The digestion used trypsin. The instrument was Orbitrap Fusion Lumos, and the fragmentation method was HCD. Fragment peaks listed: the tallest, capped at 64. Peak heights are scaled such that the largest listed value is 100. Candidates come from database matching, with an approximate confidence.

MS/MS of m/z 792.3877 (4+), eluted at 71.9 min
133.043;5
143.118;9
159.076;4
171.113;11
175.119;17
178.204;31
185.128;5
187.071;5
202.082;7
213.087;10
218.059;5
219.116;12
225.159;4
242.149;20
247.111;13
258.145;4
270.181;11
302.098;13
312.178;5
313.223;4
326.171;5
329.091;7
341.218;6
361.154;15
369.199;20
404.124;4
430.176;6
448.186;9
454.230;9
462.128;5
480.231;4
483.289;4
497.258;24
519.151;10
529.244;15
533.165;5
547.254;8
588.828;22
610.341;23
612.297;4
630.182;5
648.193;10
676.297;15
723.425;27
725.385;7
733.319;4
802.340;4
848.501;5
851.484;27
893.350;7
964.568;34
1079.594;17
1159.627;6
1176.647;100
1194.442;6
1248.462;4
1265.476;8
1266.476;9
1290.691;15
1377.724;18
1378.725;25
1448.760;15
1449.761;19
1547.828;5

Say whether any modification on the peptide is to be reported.
Yes, specifically oxidation on M1 and carbamidomethylation on C8.

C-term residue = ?
Arginine (R)

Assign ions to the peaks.
Imm-C(cam) at 133.04 | int(GL-28) at 143.12 | int(AS) at 159.08 | int(GL) at 171.11 | y1 at 175.12 | int(AL) at 185.13 | int(EG) at 187.07 | int(NS) at 202.08 | int(PD) at 213.09 | int(GC(+57.02)) at 218.06 | a2 at 219.12 | int(LQ) at 242.15 | b2 at 247.11 | int(VAS) at 258.15 | int(GLV) at 270.18 | int(ADD) at 302.10 | y2 at 312.18 | int(PDL) at 326.17 | int(AGLV) at 341.22 | b3 at 361.15 | y3 at 369.20 | int(GC(+57.02)AD) at 404.12 | b4-18 at 430.18 | b4 at 448.19 | int(PDLQ) at 454.23 | int(C(+57.02)ADD) at 462.13 | y4-17 at 480.23 | int(QLLQ) at 483.29 | y4 at 497.26 | b5-18 at 529.24 | b5 at 547.25 | y10^2 at 588.83 | y5 at 610.34 | b6-64 at 612.30 | b6 at 676.30 | y6 at 723.43 | b7 at 733.32 | y7 at 851.48 | b8 at 893.35 | y8 at 964.57 | y9 at 1079.59 | y10-17 at 1159.63 | y10 at 1176.65 | b11 at 1194.44 | b12-17 at 1248.46 | b12 at 1265.48 | b12 iso1 at 1266.48 | y11 at 1290.69 | y12 at 1377.72 | y12 iso1 at 1378.73 | y13 at 1448.76 | y13 iso1 at 1449.76 | y14 at 1547.83

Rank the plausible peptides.
M(+15.99)VNSVEGC(+57.02)ADDALAGLVASNPDLQLLQGHR
Assignment confidence: 0.99

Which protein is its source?
Triokinase/FMN cyclase (Tkfc, Q8VC30), residues 6 to 35.

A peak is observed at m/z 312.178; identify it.
The signal at m/z 312.178 corresponds to y2, namely the last 2 residues (HR), charge 1+.

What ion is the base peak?
The ion y10 gives the peak at m/z 1176.647; it corresponds to the last 10 residues (PDLQLLQGHR), charge 1+.

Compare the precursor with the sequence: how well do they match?
Using the theoretical m/z of 792.3869, one obtains an error of +1.1 ppm.